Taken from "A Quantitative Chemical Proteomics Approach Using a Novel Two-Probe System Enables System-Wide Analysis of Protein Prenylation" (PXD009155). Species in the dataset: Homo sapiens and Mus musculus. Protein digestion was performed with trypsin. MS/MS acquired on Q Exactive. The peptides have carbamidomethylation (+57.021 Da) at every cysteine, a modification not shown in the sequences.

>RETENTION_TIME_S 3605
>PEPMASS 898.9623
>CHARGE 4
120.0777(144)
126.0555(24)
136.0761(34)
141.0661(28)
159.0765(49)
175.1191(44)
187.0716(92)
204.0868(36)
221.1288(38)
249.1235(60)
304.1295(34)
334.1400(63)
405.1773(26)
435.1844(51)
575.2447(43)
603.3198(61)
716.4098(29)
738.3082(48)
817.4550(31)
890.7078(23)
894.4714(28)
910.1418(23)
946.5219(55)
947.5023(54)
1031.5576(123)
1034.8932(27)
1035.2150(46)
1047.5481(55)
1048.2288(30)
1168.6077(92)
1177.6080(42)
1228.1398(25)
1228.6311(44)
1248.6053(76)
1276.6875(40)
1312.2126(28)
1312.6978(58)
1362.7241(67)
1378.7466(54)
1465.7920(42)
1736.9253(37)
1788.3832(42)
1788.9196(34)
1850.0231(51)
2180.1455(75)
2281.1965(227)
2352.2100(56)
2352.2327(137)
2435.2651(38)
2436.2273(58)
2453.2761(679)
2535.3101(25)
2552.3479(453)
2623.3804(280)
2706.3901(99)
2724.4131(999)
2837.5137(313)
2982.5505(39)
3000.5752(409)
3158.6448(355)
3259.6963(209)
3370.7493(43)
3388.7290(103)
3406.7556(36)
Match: GEFTGTYITAVTATSNEIK(+14.02)ESPLHGTQNTINKR
Estimated confidence: 0.60
Not ruled out: GEFTGTYITAVTATSNEIKE(+14.02)SPLHGTQNTINKR (prob. 0.25)
From protein: Avidin (AVD, P02701)
Organism: Gallus gallus
Measured neutral mass: 3591.820 Da
Annotation, assuming the first: 175.12 (y1); 1031.56 (y9); 1168.61 (y10); 1378.75 (y12); 1465.79 (y13); 1736.93 (y15); 1850.02 (y16); 2180.15 (y19); 2281.20 (y20); 2352.23 (y21); 2453.28 (y22); 2552.35 (y23); 1276.69 (y23^2+); 2623.38 (y24); 2724.41 (y25); 1362.72 (y25^2+); 2837.51 (y26); 946.52 (y26^3+); 3000.58 (y27); 3158.64 (y29); 3259.70 (y30); 3406.76 (y31); 187.07 (b2); 334.14 (b3); 435.18 (b4); 2435.27 (y22-H2O); 2436.23 (y22-NH3); 2535.31 (y23-NH3); 2706.39 (y25-H2O); 2982.55 (y27-H2O); 3388.73 (y31-H2O); 575.24 (b6-H2O); 738.31 (b7-H2O); 159.08 (a2); 894.47 (precursor-H2O^4+); 221.13 (internal FT-CO); 249.12 (internal FT); 136.08 (Imm-Y)